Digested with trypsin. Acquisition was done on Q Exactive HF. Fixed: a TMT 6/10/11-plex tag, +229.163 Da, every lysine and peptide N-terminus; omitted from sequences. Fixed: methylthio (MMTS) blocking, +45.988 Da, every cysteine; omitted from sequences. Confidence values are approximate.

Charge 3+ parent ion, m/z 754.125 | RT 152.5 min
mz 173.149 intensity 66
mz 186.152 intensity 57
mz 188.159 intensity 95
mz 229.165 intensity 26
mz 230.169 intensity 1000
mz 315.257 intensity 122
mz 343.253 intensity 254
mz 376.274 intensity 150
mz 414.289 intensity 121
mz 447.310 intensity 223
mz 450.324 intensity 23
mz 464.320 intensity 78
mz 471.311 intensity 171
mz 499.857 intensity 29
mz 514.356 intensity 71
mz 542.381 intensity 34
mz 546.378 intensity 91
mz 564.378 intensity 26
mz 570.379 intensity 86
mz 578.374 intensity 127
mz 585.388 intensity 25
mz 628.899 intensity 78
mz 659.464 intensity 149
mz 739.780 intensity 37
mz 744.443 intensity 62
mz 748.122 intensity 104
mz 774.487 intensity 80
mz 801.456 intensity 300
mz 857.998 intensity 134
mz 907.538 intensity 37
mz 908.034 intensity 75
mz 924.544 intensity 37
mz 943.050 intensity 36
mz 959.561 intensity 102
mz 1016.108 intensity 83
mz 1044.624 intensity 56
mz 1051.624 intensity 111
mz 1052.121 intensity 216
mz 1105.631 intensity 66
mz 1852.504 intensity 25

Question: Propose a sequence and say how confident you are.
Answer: LAGVKVETTEDLVAK
Est. probability: 0.99

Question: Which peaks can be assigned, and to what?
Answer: tag ion at 230.169, b11^2 at 801.456, b1 at 343.253, y2 at 447.310, b3 at 471.311, y1 at 376.274, y4 at 659.464, b12^2 at 857.998, b7^2 at 578.374, a1 at 315.257, b2 at 414.289, precursor-H2O^3 at 748.122, y14^2 at 959.561, y3 at 546.378, b4 at 570.379, y5 at 774.487, b5^2 at 464.320, b8^2 at 628.899, b13^2 isotope at 908.034, GVK internal at 514.356, y8 at 1105.631, b13^2 at 907.538, b14^2 at 943.050, a4 at 542.381, AGVK internal at 585.388